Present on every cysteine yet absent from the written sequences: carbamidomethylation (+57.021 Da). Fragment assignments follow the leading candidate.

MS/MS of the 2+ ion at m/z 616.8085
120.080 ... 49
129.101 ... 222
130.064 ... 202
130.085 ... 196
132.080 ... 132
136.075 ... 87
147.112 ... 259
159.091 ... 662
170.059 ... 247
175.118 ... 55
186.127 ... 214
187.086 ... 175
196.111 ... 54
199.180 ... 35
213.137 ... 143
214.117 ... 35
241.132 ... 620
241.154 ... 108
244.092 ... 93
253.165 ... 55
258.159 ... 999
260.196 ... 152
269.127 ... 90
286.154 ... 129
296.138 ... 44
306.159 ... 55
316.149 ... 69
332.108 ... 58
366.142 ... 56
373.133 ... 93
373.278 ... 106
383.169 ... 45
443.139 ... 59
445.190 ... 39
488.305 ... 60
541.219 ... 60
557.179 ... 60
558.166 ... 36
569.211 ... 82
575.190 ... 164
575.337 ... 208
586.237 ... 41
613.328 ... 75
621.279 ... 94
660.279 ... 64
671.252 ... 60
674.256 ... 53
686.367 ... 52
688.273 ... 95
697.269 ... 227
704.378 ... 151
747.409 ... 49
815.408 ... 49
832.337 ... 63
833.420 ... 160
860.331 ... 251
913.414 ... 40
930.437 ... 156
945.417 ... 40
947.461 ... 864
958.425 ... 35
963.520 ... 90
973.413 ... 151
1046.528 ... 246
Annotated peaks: a2 at 258.159, y8 at 947.461, imm(W) at 159.091, y1 at 147.112, b7 at 860.331, y9 at 1046.528, y1-18 at 129.101, y5 at 575.337, y1-17 at 130.085, y7 at 833.420, y8-17 at 930.437, y2 at 260.196, y6 at 704.378, b8 at 973.413, b2 at 286.154, y3 at 373.278, internal NEE at 373.133, internal NE at 244.092, internal SDL at 316.149, a7 at 832.337, y4 at 488.305, internal ESD at 332.108, y6-18 at 686.367, y7-18 at 815.408, b3-17 at 383.169, internal ESDL at 445.190, internal VN at 214.117
Candidates:
1. WVNEESDLLK (0.99)
PTMs: none
Calculated mass: 1231.6085 Da
Bond coverage: 9 of 9
Protein match: DNA recombination protein RmuC (Fjoh_0068, A5FNW9)
Position in protein: 271-280
Measured neutral mass: 1231.602 Da

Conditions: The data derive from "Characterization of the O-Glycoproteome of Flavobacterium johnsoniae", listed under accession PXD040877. The sample was taken from Flavobacterium johnsoniae UW101. The sample: strain: UW101; material: soluble fraction; extract: SDS-PAGE gel bands, trypsin digest. The digestion used trypsin. Measured on Orbitrap Fusion Lumos.